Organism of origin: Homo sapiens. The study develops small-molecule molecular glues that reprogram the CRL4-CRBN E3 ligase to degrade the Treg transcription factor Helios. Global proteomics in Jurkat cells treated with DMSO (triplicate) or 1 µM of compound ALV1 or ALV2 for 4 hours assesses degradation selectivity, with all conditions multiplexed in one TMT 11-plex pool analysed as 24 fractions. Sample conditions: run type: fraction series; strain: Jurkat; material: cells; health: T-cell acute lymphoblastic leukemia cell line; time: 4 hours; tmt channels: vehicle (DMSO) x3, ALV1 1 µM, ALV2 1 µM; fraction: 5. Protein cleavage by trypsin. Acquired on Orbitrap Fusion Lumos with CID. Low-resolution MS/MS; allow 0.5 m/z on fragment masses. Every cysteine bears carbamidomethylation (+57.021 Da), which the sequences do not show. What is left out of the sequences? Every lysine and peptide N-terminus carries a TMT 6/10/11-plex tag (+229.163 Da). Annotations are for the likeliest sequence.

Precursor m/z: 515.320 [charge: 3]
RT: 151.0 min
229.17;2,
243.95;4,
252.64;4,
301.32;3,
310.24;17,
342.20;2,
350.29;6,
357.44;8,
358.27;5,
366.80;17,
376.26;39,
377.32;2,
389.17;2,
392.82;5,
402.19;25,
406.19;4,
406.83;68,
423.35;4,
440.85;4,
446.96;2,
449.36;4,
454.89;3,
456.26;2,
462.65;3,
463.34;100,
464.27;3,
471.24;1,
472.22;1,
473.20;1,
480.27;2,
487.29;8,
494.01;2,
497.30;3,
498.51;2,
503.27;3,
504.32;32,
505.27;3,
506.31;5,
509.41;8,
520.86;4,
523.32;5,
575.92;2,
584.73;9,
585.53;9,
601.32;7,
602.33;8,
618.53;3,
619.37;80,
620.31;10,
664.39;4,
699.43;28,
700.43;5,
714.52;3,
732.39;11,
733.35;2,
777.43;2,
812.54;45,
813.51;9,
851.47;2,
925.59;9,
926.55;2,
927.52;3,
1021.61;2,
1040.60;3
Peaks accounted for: b6²⁺ 463.34, y3 619.37, b5²⁺ 406.83, b5 812.54, y1 376.26, y2 504.32, b4 699.43, y3²⁺ 310.24, y4²⁺ 366.80, y4 732.39, y3+i 620.31, b5+i 813.51, b6 925.59, precursor-H2O³⁺ 509.41, y2-NH3 487.29, y3-NH3 602.33, y3-H2O 601.32, b4²⁺ 350.29, b4+i 700.43, b7²⁺ 520.86, y2²⁺ 252.64, y5²⁺ 423.35, y2+i 505.27, b7 1040.60, b6+i 926.55, y1+i 377.32, y4+i 733.35
Assignment: ELINIIDQK 0.99
Intensity explained: 78%
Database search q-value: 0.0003
Protein match: Kinesin-like protein KIF20B (KIF20B, Q96Q89)
Position in protein: 768-776
Protein's organism: Homo sapiens